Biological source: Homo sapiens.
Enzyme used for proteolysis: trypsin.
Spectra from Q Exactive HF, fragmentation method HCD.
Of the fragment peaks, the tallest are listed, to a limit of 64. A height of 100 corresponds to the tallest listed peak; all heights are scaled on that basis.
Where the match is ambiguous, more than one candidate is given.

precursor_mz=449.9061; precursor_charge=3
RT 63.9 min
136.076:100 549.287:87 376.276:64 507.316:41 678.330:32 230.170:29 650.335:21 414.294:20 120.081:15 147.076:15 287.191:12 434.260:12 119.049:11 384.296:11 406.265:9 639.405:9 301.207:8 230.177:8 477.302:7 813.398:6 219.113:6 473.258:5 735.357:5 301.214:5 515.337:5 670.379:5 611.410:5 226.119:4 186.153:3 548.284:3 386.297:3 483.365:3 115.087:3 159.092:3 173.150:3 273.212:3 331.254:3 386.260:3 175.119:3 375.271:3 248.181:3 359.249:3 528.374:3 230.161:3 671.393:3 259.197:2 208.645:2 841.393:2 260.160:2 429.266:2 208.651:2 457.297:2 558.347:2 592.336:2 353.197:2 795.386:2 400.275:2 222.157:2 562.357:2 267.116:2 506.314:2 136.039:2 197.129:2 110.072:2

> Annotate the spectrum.
y1 at 376.276, y2 at 507.316, y3 at 670.379, b1 at 287.191, b2 at 434.260, b3 at 549.287, b4 at 678.330, b5 at 841.393, y1-NH3 at 359.249, a1 at 259.197, a2 at 406.265, a4 at 650.335, a5 at 813.398, imm F at 120.081, imm Y at 136.076, tag ion at 230.170

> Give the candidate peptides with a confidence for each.
[TMT6plex]-GFDEYMK[TMT6plex] - high, 99%

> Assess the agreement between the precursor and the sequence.
The calculated m/z equals 449.9055; accordingly, the error equals +1.4 ppm.

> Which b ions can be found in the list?
b1, b2, b3, b4 and b5.

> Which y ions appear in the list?
y1, y2 and y3.

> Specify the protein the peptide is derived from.
Fatty acid-binding protein 5 (FABP5, Q01469), residues 18 to 24.